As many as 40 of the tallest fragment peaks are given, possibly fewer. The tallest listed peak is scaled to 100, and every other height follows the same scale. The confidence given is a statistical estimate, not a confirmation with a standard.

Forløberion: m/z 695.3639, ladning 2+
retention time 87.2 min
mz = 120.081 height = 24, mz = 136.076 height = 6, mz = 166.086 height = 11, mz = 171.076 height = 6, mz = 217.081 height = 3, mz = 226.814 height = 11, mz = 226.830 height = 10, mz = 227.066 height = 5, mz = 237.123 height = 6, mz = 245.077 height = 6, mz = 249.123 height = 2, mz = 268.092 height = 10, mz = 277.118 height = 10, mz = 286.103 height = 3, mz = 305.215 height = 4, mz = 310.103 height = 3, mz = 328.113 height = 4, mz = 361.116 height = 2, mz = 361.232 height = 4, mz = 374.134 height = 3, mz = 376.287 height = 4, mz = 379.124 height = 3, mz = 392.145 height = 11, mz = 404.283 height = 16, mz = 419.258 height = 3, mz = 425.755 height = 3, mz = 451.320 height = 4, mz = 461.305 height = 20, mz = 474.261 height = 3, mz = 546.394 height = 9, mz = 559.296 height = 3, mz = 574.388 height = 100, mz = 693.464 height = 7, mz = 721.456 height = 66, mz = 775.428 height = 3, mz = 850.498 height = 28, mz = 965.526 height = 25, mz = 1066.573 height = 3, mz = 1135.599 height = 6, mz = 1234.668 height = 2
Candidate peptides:
1) [TMTpro]-VGLFQ[Deamidated]DTSAF - 0.99
Mass error: -1.1 ppm
Share of listed intensity explained: 80%
Cleavages seen: 9 of 9
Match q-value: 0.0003
Measured neutral mass: 1388.713 Da
Order taken from the database: none
Annotated peaks: y1 = 166.086, y2 = 237.123, b1 = 404.283, b2 = 461.305, b3 = 574.388, b4 = 721.456, b5 = 850.498, b6 = 965.526, b7 = 1066.573, b8-H2O = 1135.599, a1 = 376.287, a3 = 546.394, a4 = 693.464, internal DT = 217.081, internal Q[Deamidated]D = 245.077, internal FQ[Deamidated]-CO = 249.123, internal FQ[Deamidated] = 277.118, internal FQ[Deamidated]D = 392.145, F immonium = 120.081, tag ion = 305.215

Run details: Protein digestion was performed with trypsin. Instrument | Orbitrap Fusion Lumos.